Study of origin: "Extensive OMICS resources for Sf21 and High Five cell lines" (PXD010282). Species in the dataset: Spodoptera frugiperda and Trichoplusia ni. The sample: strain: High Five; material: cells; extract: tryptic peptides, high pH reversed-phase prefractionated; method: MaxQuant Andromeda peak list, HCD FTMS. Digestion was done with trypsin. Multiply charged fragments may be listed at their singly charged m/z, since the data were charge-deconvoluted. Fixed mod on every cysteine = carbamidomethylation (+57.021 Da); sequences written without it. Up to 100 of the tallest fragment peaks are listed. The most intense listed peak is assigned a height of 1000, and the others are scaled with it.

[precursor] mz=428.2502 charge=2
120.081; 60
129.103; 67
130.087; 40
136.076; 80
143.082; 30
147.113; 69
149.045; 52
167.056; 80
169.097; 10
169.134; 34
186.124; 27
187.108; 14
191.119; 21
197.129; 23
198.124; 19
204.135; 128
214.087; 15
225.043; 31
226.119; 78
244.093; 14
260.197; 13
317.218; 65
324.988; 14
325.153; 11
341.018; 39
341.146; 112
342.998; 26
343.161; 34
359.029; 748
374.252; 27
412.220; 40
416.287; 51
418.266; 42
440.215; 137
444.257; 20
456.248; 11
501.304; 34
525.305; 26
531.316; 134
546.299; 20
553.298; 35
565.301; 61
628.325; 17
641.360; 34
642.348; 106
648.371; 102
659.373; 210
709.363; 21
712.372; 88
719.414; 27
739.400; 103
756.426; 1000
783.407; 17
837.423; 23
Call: VPQDVLGK
Conf.: very strong
Modifications: none | Calculated monoisotopic mass: 854.4862 Da | Precursor neutral mass: 854.486 Da | Stretches of unproven order: none
Peaks accounted for: 129.103: y1-H2O+, 130.087: y1-NH3+, 147.113: y1+, 169.134: a2+, 186.124: y2-H2O+, 187.108: y2-NH3+, 197.129: b2+, 198.124: internal PQ-CO, 204.135: y2+, 226.119: internal PQ, 244.093: internal QD, 317.218: y3+, 341.146: internal PQD, 343.161: internal QDV, 412.220: a4+, 416.287: y4+, 440.215: b4+, 456.248: internal QDVL, 531.316: y5+, 553.298: internal PQDVL, 641.360: y6-H2O+, 642.348: y6-NH3+, 659.373: y6+, 739.400: y7-NH3+, 756.426: y7+